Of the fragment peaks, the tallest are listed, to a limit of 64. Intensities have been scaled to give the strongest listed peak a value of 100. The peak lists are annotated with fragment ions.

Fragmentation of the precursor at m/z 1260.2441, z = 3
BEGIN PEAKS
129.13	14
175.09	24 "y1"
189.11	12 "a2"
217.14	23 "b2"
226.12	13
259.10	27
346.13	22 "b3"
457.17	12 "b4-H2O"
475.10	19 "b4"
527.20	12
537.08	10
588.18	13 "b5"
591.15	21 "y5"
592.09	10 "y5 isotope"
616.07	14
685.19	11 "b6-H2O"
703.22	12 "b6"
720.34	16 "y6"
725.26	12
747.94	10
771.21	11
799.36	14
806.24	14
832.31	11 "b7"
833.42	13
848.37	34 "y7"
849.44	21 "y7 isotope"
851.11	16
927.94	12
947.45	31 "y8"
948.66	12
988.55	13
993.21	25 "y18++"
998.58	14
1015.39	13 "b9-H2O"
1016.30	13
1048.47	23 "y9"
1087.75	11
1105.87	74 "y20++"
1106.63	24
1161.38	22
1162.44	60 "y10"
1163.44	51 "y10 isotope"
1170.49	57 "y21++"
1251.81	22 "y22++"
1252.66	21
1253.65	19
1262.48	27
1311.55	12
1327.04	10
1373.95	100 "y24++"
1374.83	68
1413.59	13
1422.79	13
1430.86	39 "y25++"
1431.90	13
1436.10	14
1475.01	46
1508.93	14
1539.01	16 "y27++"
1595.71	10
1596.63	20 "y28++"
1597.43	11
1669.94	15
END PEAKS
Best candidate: SEEELDESNPFYEPKPTSPNNLVNTVQEGETER, probability 0.99
Modifications: none | Elemental formula: C160H244N42O64 | Calculated monoisotopic mass: 3777.7130 Da | Cleavages seen: 19 of 32 | Observed mass: 3777.710 Da | Order not fixed by the main ion series: S1-E2, P10-F11, P14-K15, P16-V23, G29-E32

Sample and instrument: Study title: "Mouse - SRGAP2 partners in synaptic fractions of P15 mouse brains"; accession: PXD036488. The sample analysed here came from Mus musculus. The sample: strain: Swiss; material: brain synaptic membrane fraction; time: postnatal day 15; extract: co-immunoprecipitation, on-bead tryptic digest. Proteins were cut into peptides with trypsin. Peptides were fragmented with HCD and the spectra were recorded on Orbitrap Fusion. MS2 resolution: low (0.5 m/z tolerance).